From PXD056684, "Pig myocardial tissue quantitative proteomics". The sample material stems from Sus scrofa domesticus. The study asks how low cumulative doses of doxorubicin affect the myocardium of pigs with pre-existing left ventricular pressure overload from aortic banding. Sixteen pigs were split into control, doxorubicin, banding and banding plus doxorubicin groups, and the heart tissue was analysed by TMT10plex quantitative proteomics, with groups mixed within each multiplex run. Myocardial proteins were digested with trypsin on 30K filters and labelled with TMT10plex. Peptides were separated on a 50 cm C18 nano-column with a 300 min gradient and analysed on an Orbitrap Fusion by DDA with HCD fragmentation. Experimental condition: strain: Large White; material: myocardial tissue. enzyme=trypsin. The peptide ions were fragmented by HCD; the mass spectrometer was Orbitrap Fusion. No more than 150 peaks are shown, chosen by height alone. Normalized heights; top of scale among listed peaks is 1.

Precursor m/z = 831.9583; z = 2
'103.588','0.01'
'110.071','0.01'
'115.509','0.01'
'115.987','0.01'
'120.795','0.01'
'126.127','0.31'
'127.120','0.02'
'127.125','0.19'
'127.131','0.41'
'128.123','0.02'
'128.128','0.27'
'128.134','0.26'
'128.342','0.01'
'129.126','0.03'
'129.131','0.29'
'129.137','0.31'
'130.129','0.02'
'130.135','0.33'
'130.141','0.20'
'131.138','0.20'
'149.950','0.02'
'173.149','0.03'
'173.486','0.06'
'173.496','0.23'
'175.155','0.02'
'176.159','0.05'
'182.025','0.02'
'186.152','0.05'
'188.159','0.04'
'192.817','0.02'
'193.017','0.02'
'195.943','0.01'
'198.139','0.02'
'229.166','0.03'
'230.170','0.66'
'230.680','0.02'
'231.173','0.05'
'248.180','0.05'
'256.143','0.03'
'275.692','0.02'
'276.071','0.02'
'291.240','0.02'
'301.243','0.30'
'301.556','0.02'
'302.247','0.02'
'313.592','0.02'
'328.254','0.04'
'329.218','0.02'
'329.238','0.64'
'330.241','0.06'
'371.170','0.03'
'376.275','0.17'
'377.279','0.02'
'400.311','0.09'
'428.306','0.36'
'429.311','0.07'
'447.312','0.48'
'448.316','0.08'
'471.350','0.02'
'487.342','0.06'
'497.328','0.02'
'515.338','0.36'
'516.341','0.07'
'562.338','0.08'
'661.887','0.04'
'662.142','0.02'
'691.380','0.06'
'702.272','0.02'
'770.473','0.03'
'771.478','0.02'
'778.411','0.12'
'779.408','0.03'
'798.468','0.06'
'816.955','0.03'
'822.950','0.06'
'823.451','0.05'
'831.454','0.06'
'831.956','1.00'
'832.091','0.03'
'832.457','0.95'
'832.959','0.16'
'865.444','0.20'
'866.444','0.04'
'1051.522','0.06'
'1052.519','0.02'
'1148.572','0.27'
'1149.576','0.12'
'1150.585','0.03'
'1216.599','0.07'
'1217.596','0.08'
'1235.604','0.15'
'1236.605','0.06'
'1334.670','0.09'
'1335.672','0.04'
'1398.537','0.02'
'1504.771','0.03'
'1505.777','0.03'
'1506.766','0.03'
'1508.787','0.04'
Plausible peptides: {"[TMT6plex]-VVSPWSSEDAK[TMT6plex]": "99%"}
PTMs: a TMT 6/10/11-plex tag on the N-terminus and a TMT 6/10/11-plex tag on K11
Error: -0.6 ppm
Matched intensity: 89%
Bonds covered: 10 of 10
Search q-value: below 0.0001
Order taken from the database: none
Explained peaks: 376.275 [y_1], 447.312 [y_2], 562.338 [y_3], 691.380 [y_4], 778.411 [y_5], 865.444 [y_6], 1051.522 [y_7], 1148.572 [y_8], 1235.604 [y_9], 1334.670 [y_10], 329.238 [b_1], 428.306 [b_2], 515.338 [b_3], 798.468 [b_5], 1216.599 [b_9], 1217.596 [y_9-H2O], 497.328 [b_3-H2O], 301.243 [a_1], 400.311 [a_2], 487.342 [a_3], 770.473 [a_5], 822.950 [precursor-H2O 2+], 831.956 [precursor 2+], 371.170 [internal SPW], 702.272 [internal PWSSED], 230.170 [intact tag], 126.127 [tag reporter], 127.120 [tag reporter], 127.125 [tag reporter], 127.131 [tag reporter], 128.123 [tag reporter], 128.128 [tag reporter], 128.134 [tag reporter], 129.126 [tag reporter], 129.131 [tag reporter], 129.137 [tag reporter], 130.129 [tag reporter], 130.135 [tag reporter], 130.141 [tag reporter], 131.138 [tag reporter], 231.173 [intact tag isotope], 302.247 [a_1 isotope], 330.241 [b_1 isotope], 377.279 [y_1 isotope], 429.311 [b_2 isotope], 448.316 [y_2 isotope], 516.341 [b_3 isotope], 771.478 [a_5 isotope], 779.408 [y_5 isotope], 823.451 [precursor-H2O 2+ isotope], 832.457 [precursor 2+ isotope], 832.959 [precursor 2+ 2nd isotope], 866.444 [y_6 isotope], 1052.519 [y_7 isotope], 1149.576 [y_8 isotope], 1150.585 [y_8 2nd isotope], 1236.605 [y_9 isotope], 1335.672 [y_10 isotope]